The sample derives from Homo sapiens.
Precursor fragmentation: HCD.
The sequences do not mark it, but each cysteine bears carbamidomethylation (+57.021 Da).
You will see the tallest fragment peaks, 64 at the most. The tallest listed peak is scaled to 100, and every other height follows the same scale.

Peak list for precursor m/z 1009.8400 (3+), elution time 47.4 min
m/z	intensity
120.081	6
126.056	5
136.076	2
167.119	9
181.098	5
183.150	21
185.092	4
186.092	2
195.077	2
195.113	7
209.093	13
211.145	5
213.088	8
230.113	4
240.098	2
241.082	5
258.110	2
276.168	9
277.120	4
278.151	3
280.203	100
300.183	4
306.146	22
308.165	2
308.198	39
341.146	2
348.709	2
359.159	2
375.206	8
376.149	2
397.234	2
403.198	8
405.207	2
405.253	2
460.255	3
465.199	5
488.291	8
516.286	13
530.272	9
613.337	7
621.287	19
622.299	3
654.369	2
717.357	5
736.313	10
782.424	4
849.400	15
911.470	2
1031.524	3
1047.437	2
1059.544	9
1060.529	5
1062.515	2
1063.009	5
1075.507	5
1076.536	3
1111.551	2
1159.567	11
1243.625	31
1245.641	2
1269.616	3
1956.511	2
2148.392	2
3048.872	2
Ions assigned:
| m/z | ion |
|---|---|
| 276.17 | y2 |
| 405.21 | y3 |
| 621.29 | y5 |
| 736.31 | y6 |
| 849.40 | y7 |
| 1059.54 | y9 |
| 530.27 | y9^2+ |
| 1243.63 | y11 |
| 1062.52 | y19^2+ |
| 1159.57 | y21^2+ |
| 209.09 | b2 |
| 306.15 | b3 |
| 403.20 | b4 |
| 516.29 | b5 |
| 613.34 | b6 |
| 181.10 | a2 |
| 278.15 | a3 |
| 375.21 | a4 |
| 488.29 | a5 |
| 308.20 | PPL internal |
| 341.15 | QET-18 internal |
| 359.16 | QET internal |
| 405.25 | PPPL internal |
| 460.26 | PPPPA internal |
ID: (-17.03)-QPPPLPPPPPPAQETQEPSPILDSEETR
Confidence: 99%
PTMs: cyclisation to pyroglutamate on the N-terminus
Formula: C135H207N33O46
Calculated monoisotopic mass: 3026.4873 Da
Mass error: +3.6 ppm
Matched intensity: 49%
Backbone bonds with an ion: 14 of 27
Taxon: Homo sapiens
Measured neutral mass: 3026.498 Da